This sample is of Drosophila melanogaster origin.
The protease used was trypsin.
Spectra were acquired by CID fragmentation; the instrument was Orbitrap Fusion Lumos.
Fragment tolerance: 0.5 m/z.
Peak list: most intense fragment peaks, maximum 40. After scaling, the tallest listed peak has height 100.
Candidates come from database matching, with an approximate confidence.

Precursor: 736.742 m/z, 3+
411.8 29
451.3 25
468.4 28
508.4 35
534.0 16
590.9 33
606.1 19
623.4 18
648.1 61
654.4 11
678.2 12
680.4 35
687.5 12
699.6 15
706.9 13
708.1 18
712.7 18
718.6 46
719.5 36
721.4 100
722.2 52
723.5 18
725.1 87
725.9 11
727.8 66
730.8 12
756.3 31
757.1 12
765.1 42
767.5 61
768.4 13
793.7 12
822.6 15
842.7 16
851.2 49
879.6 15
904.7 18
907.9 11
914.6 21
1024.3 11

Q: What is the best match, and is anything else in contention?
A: (+304.21)-HAPLVIMNNFSGDGK(+304.21)
Probability correct: 0.99

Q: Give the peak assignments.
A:
  411.8 b5++
  451.3 y1+
  468.4 b6++
  508.4 y2+
  534.0 b7++
  590.9 b8++
  623.4 y3+
  648.1 b9++
  680.4 y4+
  712.7 b10-H2O++
  721.4 b10++
  723.5 b4+
  730.8 precursor-H2O+++
  765.1 b11++
  767.5 y5+
  768.4 y5+ M+1
  793.7 b12++
  822.6 b5+
  851.2 b13++
  879.6 b14++
  914.6 y6+

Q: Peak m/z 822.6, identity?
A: At m/z 822.6: b5+, corresponding to the first 5 residues (HAPLV), charge 1+.

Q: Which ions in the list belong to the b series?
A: b4, b5, b6, b7, b8, b9, b10, b11, b12, b13 and b14.

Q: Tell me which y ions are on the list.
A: y1, y2, y3, y4, y5 and y6.